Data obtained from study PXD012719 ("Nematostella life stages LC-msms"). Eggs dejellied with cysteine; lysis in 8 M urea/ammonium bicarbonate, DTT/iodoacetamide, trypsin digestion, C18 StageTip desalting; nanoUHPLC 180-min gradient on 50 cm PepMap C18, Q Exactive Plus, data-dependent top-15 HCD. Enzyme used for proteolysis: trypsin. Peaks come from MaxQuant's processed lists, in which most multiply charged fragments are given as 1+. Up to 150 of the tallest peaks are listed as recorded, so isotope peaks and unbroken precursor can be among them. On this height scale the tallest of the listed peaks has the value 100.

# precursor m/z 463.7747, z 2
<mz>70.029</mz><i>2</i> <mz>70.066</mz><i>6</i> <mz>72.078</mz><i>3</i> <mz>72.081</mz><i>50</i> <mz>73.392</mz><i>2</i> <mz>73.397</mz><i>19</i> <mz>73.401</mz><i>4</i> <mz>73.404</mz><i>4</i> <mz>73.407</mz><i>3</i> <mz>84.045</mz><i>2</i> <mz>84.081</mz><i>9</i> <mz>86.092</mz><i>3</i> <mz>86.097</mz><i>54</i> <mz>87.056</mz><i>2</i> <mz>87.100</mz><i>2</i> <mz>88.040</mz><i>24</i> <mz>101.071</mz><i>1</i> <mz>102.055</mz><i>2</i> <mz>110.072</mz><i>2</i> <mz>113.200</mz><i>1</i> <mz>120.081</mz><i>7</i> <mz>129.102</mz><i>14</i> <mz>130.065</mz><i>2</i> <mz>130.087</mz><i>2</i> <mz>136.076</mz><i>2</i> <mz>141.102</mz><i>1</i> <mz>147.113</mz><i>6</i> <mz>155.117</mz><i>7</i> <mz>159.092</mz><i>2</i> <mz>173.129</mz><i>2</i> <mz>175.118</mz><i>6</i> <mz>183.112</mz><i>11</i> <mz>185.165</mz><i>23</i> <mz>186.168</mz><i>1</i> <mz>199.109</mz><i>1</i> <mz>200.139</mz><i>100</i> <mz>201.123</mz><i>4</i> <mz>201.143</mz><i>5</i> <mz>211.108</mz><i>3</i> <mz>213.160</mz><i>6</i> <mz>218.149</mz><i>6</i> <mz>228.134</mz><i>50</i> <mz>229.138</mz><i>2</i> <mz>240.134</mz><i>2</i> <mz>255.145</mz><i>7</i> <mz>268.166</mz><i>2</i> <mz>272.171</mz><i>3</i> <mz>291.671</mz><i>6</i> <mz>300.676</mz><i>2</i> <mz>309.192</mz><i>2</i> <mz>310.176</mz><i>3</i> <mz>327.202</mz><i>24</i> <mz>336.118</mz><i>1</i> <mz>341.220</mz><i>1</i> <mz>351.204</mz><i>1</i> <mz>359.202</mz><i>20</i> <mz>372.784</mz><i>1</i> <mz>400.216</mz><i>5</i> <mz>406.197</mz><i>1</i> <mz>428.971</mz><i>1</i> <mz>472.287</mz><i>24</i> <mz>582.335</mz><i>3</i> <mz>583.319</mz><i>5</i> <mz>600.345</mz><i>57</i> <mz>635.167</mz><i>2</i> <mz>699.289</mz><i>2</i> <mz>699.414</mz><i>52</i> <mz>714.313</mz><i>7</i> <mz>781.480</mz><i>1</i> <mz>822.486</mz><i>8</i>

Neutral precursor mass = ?
The calculation (m/z − 1.00728) × 2 returns 925.535 Da.

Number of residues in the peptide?
It has 8 residues.

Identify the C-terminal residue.
Arginine, R.

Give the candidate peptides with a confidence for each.
* NLVQISPR [99%]

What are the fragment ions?
- 175.118: y(1)
- 272.171: y(2)
- 359.202: y(3)
- 472.287: y(4)
- 600.345: y(5)
- 300.676: y(5) 2+
- 699.414: y(6)
- 228.134: b(2)
- 327.202: b(3)
- 255.145: y(2)-NH3
- 582.335: y(5)-H2O
- 583.319: y(5)-NH3
- 291.671: y(5)-H2O 2+
- 211.108: b(2)-NH3
- 309.192: b(3)-H2O
- 310.176: b(3)-NH3
- 87.056: a(1)
- 200.139: a(2)
- 173.129: internal IS-CO
- 183.112: internal IS-H2O
- 185.165: internal LV-CO
- 201.123: internal IS
- 213.160: internal LV
- 341.220: internal LVQ
- 70.066: immonium P
- 72.081: immonium V
- 84.045: immonium Q-NH3
- 86.097: immonium L/I
- 101.071: immonium Q
- 87.100: immonium L/I 13C
- 186.168: internal LV-CO 13C
- 201.143: a(2) 13C
- 229.138: b(2) 13C

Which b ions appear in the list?
b2 and b3.

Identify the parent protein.
Vitellogenin (NEMVEDRAFT_v1g205229, A7S177), residues 209 to 216.